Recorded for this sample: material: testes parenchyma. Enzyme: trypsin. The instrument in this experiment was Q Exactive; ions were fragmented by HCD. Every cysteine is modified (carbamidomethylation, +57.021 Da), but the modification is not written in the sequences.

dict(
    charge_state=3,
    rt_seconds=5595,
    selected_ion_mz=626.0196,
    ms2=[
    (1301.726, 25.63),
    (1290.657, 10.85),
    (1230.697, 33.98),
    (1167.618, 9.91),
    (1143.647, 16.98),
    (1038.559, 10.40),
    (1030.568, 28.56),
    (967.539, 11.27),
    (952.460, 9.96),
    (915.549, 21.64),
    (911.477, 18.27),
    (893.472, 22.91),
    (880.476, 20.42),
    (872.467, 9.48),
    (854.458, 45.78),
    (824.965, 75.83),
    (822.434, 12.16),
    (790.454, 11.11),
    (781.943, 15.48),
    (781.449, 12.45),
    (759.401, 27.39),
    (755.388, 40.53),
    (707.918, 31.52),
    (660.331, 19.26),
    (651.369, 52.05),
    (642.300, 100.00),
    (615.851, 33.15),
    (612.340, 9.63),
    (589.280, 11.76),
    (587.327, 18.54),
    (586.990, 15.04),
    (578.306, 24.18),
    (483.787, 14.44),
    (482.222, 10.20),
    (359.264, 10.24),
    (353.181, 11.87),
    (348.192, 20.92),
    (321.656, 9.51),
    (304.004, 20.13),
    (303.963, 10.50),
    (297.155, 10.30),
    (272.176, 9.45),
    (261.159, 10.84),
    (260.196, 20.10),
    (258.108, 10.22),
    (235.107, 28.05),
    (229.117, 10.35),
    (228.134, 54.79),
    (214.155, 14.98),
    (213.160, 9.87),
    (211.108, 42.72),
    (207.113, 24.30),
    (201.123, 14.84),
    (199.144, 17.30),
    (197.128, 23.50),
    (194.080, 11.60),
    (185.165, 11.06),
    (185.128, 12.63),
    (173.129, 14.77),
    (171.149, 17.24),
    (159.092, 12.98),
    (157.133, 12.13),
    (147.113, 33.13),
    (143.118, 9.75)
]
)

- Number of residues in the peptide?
  Length: 17 residues.

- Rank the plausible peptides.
  VQSFLASLDGEKLEVLK, 99%

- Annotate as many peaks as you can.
  147.113 is y1 +K, 260.196 is y2 +L, 359.264 is y3 +V, 915.549 is y8, 1030.568 is y9 +D, 1143.647 is y10 +L, 1230.697 is y11 +S, 615.851 is y11++, 1301.726 is y12 +A, 651.369 is y12++, 707.918 is y13++ +L, 781.449 is y14++ +F, 824.965 is y15++ +S, 228.134 is b2 +VQ, 759.401 is b14++, 880.476 is y16-NH3++, 211.108 is b2-NH3, 297.155 is b3-H2O, 157.133 is int LA-CO, 173.129 is int SL-CO, 185.128 is int LA, 185.165 is int VL-CO, 201.123 is int SL, 207.113 is int SF-CO, 213.160 is int VL, 229.117 is int LD, 235.107 is int SF, 261.159 is int FL, 348.192 is int SFL